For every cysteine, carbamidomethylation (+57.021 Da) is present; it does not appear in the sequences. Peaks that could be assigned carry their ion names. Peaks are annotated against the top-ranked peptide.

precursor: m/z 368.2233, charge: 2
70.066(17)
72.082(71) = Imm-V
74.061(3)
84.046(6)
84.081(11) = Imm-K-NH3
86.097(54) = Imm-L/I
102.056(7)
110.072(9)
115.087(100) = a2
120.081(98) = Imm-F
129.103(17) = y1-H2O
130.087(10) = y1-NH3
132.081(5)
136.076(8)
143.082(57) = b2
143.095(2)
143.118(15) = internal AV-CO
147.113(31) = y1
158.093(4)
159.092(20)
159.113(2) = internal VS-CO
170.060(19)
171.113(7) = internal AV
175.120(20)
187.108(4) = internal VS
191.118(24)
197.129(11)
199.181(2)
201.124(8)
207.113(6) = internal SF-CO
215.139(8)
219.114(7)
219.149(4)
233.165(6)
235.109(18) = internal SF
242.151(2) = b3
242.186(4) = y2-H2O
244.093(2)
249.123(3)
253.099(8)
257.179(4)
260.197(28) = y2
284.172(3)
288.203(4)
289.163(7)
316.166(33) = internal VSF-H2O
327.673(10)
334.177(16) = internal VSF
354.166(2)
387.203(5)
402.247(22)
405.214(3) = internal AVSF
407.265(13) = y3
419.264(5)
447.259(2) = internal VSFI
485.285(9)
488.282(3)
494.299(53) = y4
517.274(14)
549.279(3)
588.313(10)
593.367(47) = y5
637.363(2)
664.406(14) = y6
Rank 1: AAVSFIK 0.99
Modified residues: none
Error: -0.9 ppm
Explained intensity: 70%
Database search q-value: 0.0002
Observed mass: 734.432 Da

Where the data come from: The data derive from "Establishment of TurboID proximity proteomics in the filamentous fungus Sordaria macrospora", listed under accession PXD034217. The sample derives from Sordaria macrospora. Experimental condition: material: mycelium; medium: Sordaria Westergaard's medium with 50 nM biotin and 40 mg/L arginine; time: 4 days growth; treatment: biotin boost 10 µM, 30 min; extract: biotin affinity purification (Strep-Tactin). Protease used: trypsin. The measurements were made on Q Exactive HF. Processing: isotope clusters collapsed and converted to charge 1; other peaks left as measured.